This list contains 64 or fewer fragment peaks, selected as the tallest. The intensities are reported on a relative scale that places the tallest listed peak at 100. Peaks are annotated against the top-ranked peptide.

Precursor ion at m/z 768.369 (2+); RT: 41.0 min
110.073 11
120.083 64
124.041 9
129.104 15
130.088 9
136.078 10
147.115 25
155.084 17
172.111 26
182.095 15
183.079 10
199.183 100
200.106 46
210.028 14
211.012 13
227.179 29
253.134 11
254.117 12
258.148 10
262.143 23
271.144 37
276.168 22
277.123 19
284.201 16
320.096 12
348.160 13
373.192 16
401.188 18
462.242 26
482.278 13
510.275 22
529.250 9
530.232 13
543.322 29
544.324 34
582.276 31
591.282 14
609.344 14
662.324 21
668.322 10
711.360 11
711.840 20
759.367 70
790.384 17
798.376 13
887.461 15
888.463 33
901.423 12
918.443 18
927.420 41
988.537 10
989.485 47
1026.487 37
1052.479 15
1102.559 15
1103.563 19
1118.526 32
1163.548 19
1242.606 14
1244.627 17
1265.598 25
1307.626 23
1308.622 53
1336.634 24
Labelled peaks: 120.083: imm F; 129.104: y1-H2O; 130.088: y1-NH3; 147.115: y1; 172.111: a2; 182.095: b2-H2O; 183.079: b2-NH3; 200.106: b2; 253.134: b3-H2O; 254.117: b3-NH3; 258.148: y2-H2O; 271.144: b3; 277.123: int(FE); 348.160: int(AFE); 401.188: b4-NH3; 462.242: y3; 529.250: b5-H2O; 530.232: b5-NH3; 591.282: y4; 662.324: y5; 759.367: precursor-H2O²⁺; 790.384: y6; 901.423: y7-NH3; 918.443: y7; 989.485: y8; 1118.526: y9; 1265.598: y10; 1336.634: y11
Ranked matches: {"QAAFEAQQAEWEK": "near certain"}
Mods: none; Intensity explained: 45%; Cleavages seen: 10 of 12; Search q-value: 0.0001

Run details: The peptides come from proteins digested with trypsin. Note that the data were acquired on Q Exactive HF-X with HCD fragmentation.